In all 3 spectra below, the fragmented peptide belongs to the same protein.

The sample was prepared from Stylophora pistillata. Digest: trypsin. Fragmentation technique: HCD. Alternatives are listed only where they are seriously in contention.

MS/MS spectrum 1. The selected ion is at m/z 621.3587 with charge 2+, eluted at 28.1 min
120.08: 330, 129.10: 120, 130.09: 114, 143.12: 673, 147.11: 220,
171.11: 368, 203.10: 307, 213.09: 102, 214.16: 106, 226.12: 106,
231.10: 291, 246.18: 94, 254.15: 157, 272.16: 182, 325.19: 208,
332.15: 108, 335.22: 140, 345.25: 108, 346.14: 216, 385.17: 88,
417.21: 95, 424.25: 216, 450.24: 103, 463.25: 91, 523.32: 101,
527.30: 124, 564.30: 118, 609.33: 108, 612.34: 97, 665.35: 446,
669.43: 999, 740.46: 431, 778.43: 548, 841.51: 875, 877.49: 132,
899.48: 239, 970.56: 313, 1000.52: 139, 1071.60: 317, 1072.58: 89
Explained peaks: 129.10: y(1)-H2O, 130.09: y(1)-NH3, 143.12: a(2), 147.11: y(1), 171.11: b(2), 203.10: internal TE-CO, 213.09: internal TE-H2O, 226.12: internal PQ, 231.10: internal TE, 246.18: y(2), 254.15: b(3)-H2O, 272.16: b(3), 325.19: internal PQV, 332.15: internal TET, 335.22: y(6)++, 345.25: y(3), 424.25: internal PQVV, 523.32: internal PQVVV, 527.30: y(10)-H2O++, 669.43: y(6), 740.46: y(7), 841.51: y(8), 970.56: y(9), 1071.60: y(10)
Best match: GITETAPQVVVK
Probability correct: 99%

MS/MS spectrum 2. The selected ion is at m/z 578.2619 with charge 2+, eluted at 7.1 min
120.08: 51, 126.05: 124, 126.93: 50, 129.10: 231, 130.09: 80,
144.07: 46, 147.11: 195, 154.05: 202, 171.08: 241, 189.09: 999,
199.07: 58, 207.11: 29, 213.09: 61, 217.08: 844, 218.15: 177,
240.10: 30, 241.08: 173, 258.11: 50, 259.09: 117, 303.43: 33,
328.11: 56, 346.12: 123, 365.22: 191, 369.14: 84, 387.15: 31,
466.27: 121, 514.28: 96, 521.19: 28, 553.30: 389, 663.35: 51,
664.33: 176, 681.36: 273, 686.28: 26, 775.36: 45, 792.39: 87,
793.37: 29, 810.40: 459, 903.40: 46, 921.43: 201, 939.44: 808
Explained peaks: 120.08: immonium F, 129.10: y(1)-H2O, 130.09: y(1)-NH3, 147.11: y(1), 189.09: a(2), 199.07: b(2)-H2O, 217.08: b(2), 218.15: y(2), 240.10: internal EQ-H2O, 241.08: internal EE-H2O, 258.11: internal EQ, 259.09: internal EE, 328.11: b(3)-H2O, 346.12: b(3), 365.22: y(3), 369.14: internal EEQ-H2O, 387.15: internal EEQ, 466.27: y(4), 553.30: y(5), 663.35: y(6)-H2O, 664.33: y(6)-NH3, 681.36: y(6), 792.39: y(7)-H2O, 793.37: y(7)-NH3, 810.40: y(7), 921.43: y(8)-H2O, 939.44: y(8)
Best match: SEEEQSTFAK
Probability correct: 99%

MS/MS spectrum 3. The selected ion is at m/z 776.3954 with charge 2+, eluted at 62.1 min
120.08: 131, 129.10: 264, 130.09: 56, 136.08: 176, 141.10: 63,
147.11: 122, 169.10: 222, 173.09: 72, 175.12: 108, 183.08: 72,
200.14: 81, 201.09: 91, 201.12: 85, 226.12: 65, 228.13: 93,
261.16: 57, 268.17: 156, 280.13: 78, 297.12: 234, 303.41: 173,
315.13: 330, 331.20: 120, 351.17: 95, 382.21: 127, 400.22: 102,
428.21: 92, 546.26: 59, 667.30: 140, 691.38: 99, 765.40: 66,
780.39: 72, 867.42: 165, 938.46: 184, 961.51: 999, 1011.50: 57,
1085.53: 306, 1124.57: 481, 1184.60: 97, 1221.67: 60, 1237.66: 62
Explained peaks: 120.08: immonium F, 136.08: immonium Y, 173.09: a(2), 175.12: y(1), 183.08: b(2)-H2O, 200.14: internal NI-CO, 201.09: b(2), 228.13: internal NI, 297.12: b(3)-H2O, 315.13: b(3), 400.22: a(4), 428.21: b(4), 765.40: y(6), 961.51: y(8), 1124.57: y(9), 1237.66: y(10)
Best match: EANIYPVQVSFER
Probability correct: 99%
Probably co-isolated: EAPAVFASIGADYNK [z=2] - 147.11: y(1), 261.16: y(2), 667.30: y(6), 780.39: y(7), 867.42: y(8), 938.46: y(9), 1085.53: y(10), 1184.60: y(11)

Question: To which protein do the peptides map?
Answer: Hypoxia up-regulated protein 1 (Hyou1, A0A2B4SVS9).